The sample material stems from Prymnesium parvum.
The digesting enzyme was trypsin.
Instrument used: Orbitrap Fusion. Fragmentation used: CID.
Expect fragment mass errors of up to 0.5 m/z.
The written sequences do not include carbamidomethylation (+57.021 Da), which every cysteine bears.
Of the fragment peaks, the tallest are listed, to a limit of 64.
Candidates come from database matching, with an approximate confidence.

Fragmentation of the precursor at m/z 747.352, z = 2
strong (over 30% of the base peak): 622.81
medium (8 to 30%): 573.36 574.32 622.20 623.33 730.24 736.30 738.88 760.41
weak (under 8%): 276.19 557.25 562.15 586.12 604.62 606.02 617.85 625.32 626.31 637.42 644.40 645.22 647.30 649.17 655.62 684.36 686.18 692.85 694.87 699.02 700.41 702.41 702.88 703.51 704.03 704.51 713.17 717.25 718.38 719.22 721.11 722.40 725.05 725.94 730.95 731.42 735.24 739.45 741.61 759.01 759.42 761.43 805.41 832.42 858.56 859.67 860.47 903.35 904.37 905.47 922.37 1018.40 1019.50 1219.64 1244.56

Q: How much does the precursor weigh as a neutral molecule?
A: 1492.689 Da, obtained as 2 × (m/z − 1.00728).

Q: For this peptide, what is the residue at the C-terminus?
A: Residue: arginine (R).

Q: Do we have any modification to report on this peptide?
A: Modifications to report: none.

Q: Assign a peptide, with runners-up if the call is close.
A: SYPQCVGEPTVTR (0.99)

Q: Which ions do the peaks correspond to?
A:
y5 573.36
y11++ 622.20
y6-H2O 684.36
y7 759.42
y8 858.56
b6 735.24
y12++ 704.03
b6-NH3 718.38
b8-NH3 904.37
y8 13C 859.67
b8-NH3 13C 905.47
b6-NH3 13C 719.22

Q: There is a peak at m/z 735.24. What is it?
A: You are looking at b6 at m/z 735.24, which corresponds to the first 6 residues (SYPQCV), charge 1+.